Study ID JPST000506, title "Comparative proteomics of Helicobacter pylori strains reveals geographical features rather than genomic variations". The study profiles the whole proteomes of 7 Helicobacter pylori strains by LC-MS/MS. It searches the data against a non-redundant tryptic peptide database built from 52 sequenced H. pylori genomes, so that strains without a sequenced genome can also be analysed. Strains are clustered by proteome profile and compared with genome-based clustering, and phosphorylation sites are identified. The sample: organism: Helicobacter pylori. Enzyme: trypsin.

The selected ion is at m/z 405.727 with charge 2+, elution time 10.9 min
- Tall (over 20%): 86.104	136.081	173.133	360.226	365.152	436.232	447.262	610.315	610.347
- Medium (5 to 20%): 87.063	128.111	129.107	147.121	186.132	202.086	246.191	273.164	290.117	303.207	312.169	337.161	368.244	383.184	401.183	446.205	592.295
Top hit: SIYSGGVK [strong]
Modified residues: none; Explained intensity: 27%; Backbone bonds with an ion: 4 of 7; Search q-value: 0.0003; Observed mass: 809.439 Da; Order not fixed by the main ion series: S1-I2, G6-K8
Fragment matches: 610.315: y6, 360.226: y4, 447.262: y5, 303.207: y3